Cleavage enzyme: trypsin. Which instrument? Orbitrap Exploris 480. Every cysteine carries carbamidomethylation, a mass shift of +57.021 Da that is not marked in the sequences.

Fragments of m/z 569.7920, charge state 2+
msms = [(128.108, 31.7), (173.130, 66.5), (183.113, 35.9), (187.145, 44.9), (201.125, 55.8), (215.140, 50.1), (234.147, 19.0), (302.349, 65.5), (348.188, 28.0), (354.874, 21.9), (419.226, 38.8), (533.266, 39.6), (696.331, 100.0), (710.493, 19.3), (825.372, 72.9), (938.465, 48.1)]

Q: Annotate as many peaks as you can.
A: 234.147 [y2 +SK], 348.188 [y3 +N], 419.226 [y4 +A], 533.266 [y5 +N], 696.331 [y6 +Y], 825.372 [y7 +E], 938.465 [y8 +L], 201.125 [b2 +VT], 183.113 [b2-H2O], 173.130 [a2], 187.145 [TL-CO internal], 215.140 [TL internal]

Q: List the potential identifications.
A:
- VTLEYNANSK - secure

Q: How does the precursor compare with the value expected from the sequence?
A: With a calculated m/z of 569.7906, the error comes to +2.5 ppm.

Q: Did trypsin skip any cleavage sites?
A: No site was missed.

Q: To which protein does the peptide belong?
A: Translocation protein SEC72 (SEC72, P39742), residues 2 to 11.

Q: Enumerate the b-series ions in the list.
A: b2.